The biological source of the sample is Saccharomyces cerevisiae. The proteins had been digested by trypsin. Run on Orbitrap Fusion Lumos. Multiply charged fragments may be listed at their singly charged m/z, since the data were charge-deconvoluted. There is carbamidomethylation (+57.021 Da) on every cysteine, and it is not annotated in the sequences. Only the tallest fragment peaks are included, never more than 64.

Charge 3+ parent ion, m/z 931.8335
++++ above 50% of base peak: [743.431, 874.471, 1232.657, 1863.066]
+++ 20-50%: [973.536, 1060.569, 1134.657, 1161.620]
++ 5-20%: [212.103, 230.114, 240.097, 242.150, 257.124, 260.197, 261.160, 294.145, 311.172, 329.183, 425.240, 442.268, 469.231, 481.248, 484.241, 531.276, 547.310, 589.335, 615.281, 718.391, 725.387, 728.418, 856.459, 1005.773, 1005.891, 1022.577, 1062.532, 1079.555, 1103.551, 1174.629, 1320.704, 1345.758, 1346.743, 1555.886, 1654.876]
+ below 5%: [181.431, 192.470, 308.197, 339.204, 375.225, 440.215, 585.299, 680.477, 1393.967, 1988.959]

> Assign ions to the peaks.
  260.197 y2 +LK
  375.225 y3 +D
  547.310 y5 +TA
  743.431 y7 +PV
  874.471 y8 +M
  973.536 y9 +V
  1060.569 y10 +S
  1161.620 y11 +T
  1232.657 y12 +A
  230.114 b2 +QT
  329.183 b3 +V
  442.268 b4 +L
  589.335 b5 +F
  1079.555 b9
  1320.704 b11 +LQ
  856.459 y8-18
  212.103 b2-18
  311.172 b3-18
  425.240 b4-17
  718.391 b6-18
  1062.532 b9-17
  1174.629 b10-18
  242.150 int. LQ
  257.124 int. QQ
  261.160 int. LF
  484.241 int. PVTAD

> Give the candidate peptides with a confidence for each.
QTVLFFQNTLQQIATSVMPVTADLK, firm, 99%

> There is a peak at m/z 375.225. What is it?
m/z 375.225: y3, the last 3 residues (DLK), charge 1+.

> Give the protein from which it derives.
Exportin-1 (CRM1, P30822), residues 274 to 298.

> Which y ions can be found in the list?
y2, y3, y5, y7, y8, y9, y10, y11 and y12.

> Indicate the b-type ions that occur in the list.
b2, b3, b4, b5, b9 and b11.